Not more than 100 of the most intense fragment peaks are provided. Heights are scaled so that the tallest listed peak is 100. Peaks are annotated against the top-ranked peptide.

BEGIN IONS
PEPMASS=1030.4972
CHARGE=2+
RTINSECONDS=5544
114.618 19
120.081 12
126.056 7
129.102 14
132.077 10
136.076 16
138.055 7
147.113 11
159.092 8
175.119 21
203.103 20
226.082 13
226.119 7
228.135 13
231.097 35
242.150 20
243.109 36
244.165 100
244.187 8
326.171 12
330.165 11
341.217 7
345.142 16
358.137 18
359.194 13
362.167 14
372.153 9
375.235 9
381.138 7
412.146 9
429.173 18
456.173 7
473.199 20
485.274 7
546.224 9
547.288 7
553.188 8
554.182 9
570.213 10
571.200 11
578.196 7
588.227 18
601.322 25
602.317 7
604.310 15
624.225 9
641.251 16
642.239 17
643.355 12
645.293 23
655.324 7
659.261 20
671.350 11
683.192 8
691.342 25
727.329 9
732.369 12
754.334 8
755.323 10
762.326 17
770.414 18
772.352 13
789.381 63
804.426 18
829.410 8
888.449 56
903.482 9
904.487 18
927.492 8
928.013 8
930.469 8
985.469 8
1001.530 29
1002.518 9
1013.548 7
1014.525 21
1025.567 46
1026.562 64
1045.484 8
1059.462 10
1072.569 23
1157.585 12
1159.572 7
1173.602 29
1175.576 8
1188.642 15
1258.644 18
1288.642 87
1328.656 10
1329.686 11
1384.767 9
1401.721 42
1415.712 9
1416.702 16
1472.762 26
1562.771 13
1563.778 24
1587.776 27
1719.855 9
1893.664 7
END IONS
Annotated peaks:
ion	m/z
y1 +K	147.113
y2 +P	244.165
y3 +D	359.194
y5 +LE	601.322
y6 +M	732.369
y7 +G	789.381
y8 +V	888.449
y9 +I	1001.530
y10 +A	1072.569
y11 +T	1173.602
y12 +D	1288.642
y13 +I	1401.721
y14 +A	1472.762
y15 +D	1587.776
b2 +TE	231.097
b3 +N	345.142
b4 +Q	473.199
b5 +D	588.227
b6 +A	659.261
b7 +I	772.352
b10 +DTA	1059.462
b13 +IVG	1328.656
y1-H2O	129.102
b4-NH3	456.173
b5-H2O	570.213
b5-NH3	571.200
b6-H2O	641.251
b6-NH3	642.239
b7-H2O	754.334
b7-NH3	755.323
a2	203.103
int NQ	243.109
int IDT	330.165
int AIVG	341.217
int NQD	358.137
int ENQ	372.153
int NQDA	429.173
Sequence: TENQDAIDTAIVGMLEDPK (99%)
Modified residues: none
Monoisotopic mass: 2058.9780 Da
Mass error: +0.9 ppm
Intensity explained: 52%
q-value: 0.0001
Measured neutral mass: 2058.980 Da

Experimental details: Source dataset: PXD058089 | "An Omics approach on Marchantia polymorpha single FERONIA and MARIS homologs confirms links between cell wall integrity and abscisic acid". In terms of species, the sample is from Marchantia polymorpha. Enzyme used for proteolysis: trypsin. Instrument: Q Exactive Plus, HCD.